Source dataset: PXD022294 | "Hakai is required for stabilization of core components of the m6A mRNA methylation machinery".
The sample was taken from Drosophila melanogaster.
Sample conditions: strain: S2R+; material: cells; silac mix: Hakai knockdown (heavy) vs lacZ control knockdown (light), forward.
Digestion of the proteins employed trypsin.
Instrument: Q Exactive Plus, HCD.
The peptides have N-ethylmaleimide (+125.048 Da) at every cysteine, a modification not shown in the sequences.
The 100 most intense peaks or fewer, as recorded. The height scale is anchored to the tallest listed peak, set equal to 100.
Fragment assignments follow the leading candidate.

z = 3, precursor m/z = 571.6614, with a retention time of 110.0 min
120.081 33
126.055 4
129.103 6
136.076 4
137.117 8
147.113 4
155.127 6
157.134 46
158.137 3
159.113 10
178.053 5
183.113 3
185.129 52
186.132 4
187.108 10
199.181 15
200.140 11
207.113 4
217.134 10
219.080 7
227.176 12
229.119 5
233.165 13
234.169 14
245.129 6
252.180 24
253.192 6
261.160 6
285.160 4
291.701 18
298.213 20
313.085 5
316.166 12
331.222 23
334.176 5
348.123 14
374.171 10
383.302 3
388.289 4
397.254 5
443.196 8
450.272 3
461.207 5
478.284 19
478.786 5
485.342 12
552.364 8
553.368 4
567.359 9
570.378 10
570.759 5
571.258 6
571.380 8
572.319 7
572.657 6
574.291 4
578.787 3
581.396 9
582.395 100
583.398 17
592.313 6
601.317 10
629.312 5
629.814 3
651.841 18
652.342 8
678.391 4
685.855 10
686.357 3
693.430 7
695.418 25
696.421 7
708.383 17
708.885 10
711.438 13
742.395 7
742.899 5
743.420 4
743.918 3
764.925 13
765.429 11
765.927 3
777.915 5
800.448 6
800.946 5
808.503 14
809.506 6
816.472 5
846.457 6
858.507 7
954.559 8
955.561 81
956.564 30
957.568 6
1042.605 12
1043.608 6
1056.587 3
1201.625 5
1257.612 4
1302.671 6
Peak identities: nothing assigned
Proposed peptide: no reliable match